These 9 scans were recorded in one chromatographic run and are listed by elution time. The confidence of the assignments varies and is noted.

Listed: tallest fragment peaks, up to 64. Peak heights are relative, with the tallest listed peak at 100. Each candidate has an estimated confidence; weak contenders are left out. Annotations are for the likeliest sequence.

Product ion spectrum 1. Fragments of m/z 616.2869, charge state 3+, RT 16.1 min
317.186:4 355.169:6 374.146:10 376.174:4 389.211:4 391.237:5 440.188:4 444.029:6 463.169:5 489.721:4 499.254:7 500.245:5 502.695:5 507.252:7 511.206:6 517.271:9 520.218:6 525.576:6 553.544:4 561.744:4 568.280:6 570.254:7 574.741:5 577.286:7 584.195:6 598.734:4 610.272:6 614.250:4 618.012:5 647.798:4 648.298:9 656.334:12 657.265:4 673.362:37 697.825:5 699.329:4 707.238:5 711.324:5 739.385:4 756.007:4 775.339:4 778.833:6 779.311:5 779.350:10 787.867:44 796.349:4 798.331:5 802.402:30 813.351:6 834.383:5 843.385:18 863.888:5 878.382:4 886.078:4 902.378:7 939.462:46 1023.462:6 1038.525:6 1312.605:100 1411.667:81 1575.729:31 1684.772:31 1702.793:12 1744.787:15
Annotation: 389.211 y3 +NQK, 517.271 y4 +Q, 673.362 y6 +GV, 802.402 y7 +E, 939.462 y8 +H, 1038.525 y9 +V, 1312.605 y11 +C(+57.02)N, 1411.667 y12 +V, 787.867 y13(2+) +Y, 1702.793 y14 +Q, 500.245 y4-NH3, 656.334 y6-NH3, 568.280 y10-NH3(2+), 647.798 y11-H2O(2+), 648.298 y11-NH3(2+), 697.825 y12-NH3(2+), 779.350 y13-NH3(2+), 1684.772 y14-H2O, 843.385 y14-NH3(2+), 374.146 int VC(+57.02)N, 511.206 int C(+57.02)NVH
Match: SGQYVC(+57.02)NVHEGVQNQK
P(correct): 99%
Theoretical neutral mass: 1845.8428 Da | Neutral mass: 1845.839 Da

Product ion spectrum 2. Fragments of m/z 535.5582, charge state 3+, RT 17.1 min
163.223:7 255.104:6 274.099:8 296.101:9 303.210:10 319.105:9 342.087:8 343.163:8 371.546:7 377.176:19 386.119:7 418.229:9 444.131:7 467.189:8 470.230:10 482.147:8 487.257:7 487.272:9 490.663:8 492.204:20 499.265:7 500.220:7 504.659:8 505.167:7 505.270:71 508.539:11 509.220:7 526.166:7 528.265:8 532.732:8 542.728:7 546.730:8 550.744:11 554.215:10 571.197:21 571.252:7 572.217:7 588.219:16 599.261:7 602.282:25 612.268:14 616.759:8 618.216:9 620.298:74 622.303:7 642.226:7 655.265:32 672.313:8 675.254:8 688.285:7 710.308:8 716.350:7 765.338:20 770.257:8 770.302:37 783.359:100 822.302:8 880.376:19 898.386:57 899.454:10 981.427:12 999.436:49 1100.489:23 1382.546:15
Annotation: 303.210 y2 +RK, 505.270 y4 +SD, 620.298 y5 +D, 783.359 y6 +Y, 898.386 y7 +D, 999.436 y8 +T, 500.220 y8(2+), 1100.489 y9 +T, 550.744 y9(2+), 822.302 b7, 487.257 y4-H2O, 602.282 y5-H2O, 880.376 y7-H2O, 981.427 y8-H2O, 588.219 b5-H2O, 319.105 int C(+57.02)GT
Match: WC(+57.02)GTTTDYDSDRK
P(correct): 99%
Theoretical neutral mass: 1603.6573 Da | Neutral mass: 1603.653 Da

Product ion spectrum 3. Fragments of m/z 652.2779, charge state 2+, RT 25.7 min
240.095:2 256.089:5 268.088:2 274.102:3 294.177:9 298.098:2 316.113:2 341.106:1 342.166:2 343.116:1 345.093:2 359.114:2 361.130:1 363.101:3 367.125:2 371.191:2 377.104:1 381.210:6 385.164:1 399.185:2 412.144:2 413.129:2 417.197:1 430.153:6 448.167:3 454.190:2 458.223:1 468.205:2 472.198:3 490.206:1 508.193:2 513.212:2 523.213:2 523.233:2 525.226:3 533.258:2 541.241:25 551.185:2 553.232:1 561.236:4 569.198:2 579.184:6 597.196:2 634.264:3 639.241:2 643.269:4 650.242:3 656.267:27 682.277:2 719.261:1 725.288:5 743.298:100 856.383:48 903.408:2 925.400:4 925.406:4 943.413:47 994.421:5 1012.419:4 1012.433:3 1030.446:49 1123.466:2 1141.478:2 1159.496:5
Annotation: 294.177 y2 +FK, 381.210 y3 +S, 541.241 y4 +C(+57.02), 656.267 y5 +D, 743.298 y6 +S, 856.383 y7 +L, 943.413 y8 +S, 1030.446 y9 +S, 1159.496 y10 +E, 274.102 b3 +GSE, 361.130 b4 +S, 448.167 b5 +S, 523.233 y4-H2O, 639.241 y5-NH3, 725.288 y6-H2O, 925.406 y8-H2O, 1012.433 y9-H2O, 1141.478 y10-H2O, 256.089 b3-H2O, 430.153 b5-H2O, 643.269 precursor-H2O(2+), 417.197 int ESSL
Match: GSESSLSDC(+57.02)SFK
P(correct): 99%
Theoretical neutral mass: 1302.5398 Da | Neutral mass: 1302.541 Da

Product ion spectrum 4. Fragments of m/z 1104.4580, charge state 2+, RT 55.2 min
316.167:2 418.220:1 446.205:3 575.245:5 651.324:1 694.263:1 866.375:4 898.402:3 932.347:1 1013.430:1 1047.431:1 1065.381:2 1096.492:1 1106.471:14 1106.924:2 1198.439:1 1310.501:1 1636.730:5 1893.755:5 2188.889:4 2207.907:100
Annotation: 898.402 y7, 1893.755 y16, 1047.431 y18(2+) +TV, 446.205 b4, 1310.501 b12, 1065.381 b10-NH3, 2207.907 precursor
Match: NTVMAC(+57.02)C(+57.02)SSADITM(+15.99)C(+57.02)LTEK
P(correct): 60%
Neutral mass: 2206.901 Da

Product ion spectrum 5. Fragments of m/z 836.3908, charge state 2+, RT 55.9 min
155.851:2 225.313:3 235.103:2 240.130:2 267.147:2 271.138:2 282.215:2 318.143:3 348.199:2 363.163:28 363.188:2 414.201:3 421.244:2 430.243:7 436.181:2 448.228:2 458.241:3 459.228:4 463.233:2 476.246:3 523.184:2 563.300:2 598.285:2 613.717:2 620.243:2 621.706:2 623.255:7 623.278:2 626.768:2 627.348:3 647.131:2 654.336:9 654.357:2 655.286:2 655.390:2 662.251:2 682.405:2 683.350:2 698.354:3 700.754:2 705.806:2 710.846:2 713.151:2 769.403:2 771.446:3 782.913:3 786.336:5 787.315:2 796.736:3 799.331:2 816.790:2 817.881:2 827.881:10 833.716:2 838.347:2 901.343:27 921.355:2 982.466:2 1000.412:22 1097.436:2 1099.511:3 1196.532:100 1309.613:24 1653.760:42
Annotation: 623.255 y5, 901.343 y7 +DY, 1000.412 y8 +V, 1196.532 y10 +PV, 1309.613 y11 +L, 363.163 b3 +QAY, 476.246 b4 +L, 771.446 b7 +PVV, 458.241 b4-H2O, 654.357 b6-H2O, 827.881 precursor-NH3(2+)
Match: QAYLPVVDYSNC(+57.02)SR
P(correct): 90%
Theoretical neutral mass: 1670.7723 Da | Neutral mass: 1670.767 Da

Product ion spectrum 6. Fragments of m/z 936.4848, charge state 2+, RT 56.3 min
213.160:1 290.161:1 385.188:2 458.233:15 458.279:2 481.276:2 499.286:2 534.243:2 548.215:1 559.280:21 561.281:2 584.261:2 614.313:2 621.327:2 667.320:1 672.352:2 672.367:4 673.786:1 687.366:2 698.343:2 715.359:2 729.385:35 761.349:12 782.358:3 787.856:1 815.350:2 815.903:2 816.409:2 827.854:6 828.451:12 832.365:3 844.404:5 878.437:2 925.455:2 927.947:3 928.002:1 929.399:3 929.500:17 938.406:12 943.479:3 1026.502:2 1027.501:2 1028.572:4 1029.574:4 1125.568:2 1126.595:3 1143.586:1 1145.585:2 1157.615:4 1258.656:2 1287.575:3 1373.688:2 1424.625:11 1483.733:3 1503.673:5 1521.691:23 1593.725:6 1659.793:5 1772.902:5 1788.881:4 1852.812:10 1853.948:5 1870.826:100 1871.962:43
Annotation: 458.233 y4, 559.280 y5 +T, 672.367 y6 +I, 729.385 y7 +G, 828.451 y8 +V, 929.500 y9 +T, 1028.572 y10 +V, 1157.615 y11 +E, 1258.656 y12 +T, 1373.688 y13 +D, 1659.793 y16 +GTQ, 1772.902 y17 +I, 213.160 b2 +VI, 499.286 b5 +GTQ, 614.313 b6 +D, 715.359 b7 +T, 844.404 b8 +E, 943.479 b9 +V, 1143.586 b11 +TV, 621.327 y12-NH3(2+), 1483.733 y14-H2O, 878.437 y17-NH3(2+), 481.276 b5-H2O, 698.343 b7-NH3, 925.455 b9-H2O, 1026.502 b10-H2O, 1027.501 b10-NH3, 1125.568 b11-H2O, 687.366 a7, 816.409 a8, 1871.962 precursor, 1029.574 y10+i
Match: VIGTQDTEVTVGITPDAR
P(correct): 99%
Theoretical neutral mass: 1870.9636 Da | Neutral mass: 1870.955 Da
Likely co-fragmented peptide: MFAPHNDYITFAC(+57.02)QR/2 at m/z 935.92, with 534.243 y4, 584.261 b5, 782.358 y6, 1287.575 y10, 1424.625 y11, 1521.691 y12

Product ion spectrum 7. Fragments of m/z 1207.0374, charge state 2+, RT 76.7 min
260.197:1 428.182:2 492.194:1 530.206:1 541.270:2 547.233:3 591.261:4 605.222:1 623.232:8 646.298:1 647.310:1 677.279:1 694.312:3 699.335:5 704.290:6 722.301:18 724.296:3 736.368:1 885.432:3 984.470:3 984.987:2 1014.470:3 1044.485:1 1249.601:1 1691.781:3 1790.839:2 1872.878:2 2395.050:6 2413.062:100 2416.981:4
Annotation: 260.197 y2 +LK, 736.368 y6, 1249.601 y11, 1691.781 y15, 1790.839 y16 +V, 492.194 b5, 623.232 b6 +M, 722.301 b7 +V, 605.222 b6-H2O, 704.290 b7-H2O, 694.312 a7, 2413.062 precursor
Match: MGTAMMVPTEDGDLDLTC(+57.02)TNLK
P(correct): 90%
Theoretical neutral mass: 2412.0681 Da | Neutral mass: 2412.060 Da

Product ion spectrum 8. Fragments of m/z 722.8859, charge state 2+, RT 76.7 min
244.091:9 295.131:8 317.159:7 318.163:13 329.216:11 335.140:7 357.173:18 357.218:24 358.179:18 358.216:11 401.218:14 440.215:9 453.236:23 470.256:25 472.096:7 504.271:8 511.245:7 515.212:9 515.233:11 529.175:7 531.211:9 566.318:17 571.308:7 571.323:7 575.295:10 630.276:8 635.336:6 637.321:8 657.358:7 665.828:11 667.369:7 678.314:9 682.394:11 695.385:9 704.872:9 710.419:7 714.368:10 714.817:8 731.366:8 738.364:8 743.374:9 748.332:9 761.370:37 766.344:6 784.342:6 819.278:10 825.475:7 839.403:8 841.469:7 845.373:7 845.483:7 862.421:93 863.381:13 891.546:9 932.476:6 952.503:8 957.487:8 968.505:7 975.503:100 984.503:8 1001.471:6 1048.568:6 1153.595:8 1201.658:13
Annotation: 575.295 y5, 761.370 y6 +W, 862.421 y7 +T, 975.503 y8 +I, 1201.658 y10 +LI, 244.091 b2 +NE, 357.173 b3 +L, 470.256 b4 +I, 957.487 y8-H2O, 453.236 b4-NH3, 566.318 b5-NH3, 667.369 b6-NH3, 714.368 precursor-NH3(2+), 401.218 int ITW
Match: NELIITWTPMAR
P(correct): 99%
Theoretical neutral mass: 1443.7544 Da | Neutral mass: 1443.757 Da

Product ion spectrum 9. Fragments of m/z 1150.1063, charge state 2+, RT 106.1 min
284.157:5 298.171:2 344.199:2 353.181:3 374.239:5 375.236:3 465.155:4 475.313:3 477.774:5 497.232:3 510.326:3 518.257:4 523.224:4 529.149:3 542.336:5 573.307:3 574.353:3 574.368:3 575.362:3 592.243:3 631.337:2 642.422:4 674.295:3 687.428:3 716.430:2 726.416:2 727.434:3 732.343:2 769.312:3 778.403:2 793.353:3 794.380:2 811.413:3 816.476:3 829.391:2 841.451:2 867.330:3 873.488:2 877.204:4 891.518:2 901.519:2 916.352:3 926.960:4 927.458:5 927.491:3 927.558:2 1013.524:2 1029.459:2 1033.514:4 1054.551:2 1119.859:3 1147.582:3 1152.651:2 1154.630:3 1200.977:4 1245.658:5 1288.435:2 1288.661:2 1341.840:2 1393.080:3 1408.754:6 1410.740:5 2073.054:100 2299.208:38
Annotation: 374.239 y3 +NIK, 574.353 y5 +TV, 687.428 y6 +L, 816.476 y7 +E, 1245.658 y11, 1408.754 y12 +Y, 778.403 y13(2+) +F, 2073.054 y18, 510.326 b5, 1054.551 b9, 726.416 b7-H2O, 873.488 b8-H2O, 2299.208 precursor, 284.157 int PVS, 518.257 int PVSSF
Match: LIPVSSFFYVDSQELTVNIK
P(correct): 90%
Theoretical neutral mass: 2298.2148 Da | Neutral mass: 2298.198 Da

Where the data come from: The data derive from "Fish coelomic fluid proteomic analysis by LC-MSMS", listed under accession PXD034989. Proteins were subjected to digestion with trypsin. Mass spectrometer: timsTOF Pro.